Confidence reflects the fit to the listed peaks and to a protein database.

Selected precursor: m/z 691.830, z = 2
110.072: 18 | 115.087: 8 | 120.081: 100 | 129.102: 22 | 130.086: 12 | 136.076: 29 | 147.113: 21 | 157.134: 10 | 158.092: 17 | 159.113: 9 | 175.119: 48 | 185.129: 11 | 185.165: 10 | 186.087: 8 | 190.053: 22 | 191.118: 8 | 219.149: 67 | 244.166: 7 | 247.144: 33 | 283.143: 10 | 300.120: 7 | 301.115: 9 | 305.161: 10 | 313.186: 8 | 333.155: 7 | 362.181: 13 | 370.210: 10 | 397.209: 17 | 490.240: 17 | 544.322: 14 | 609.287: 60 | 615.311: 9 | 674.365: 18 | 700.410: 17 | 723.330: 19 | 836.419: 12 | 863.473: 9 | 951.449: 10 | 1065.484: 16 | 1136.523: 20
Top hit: VFANDLNPDSYK
Match confidence: high, 99%
Lower-ranked matches: n/a
Elemental formula: C62H91N15O21
Theoretical neutral mass: 1381.6514 Da
Explained intensity: 63%
Backbone bonds with an ion: 8 of 11
Neutral mass: 1381.645 Da
Assigned peaks: imm. F = 120.08; a2 = 219.15; y5 = 609.29; b2 = 247.14; imm. Y = 136.08; y1-H2O = 129.10; y1 = 147.11; y10 = 1136.52; y6 = 723.33; int(AN-CO) = 158.09; y3 = 397.21; y9 = 1065.48; y7 = 836.42; y1-NH3 = 130.09; y8 = 951.45; int(AND) = 301.12; int(AN) = 186.09; int(FAN) = 333.16; int(PDS) = 300.12

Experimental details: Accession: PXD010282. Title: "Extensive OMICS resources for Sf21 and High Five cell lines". Species in the dataset: Spodoptera frugiperda and Trichoplusia ni. Recorded for this sample: strain: Sf21; material: cells; extract: tryptic peptides, high pH reversed-phase prefractionated; method: MaxQuant Andromeda peak list, HCD FTMS. The protease used was trypsin. Fragments with a clear isotope pattern were recalculated as singly charged ions.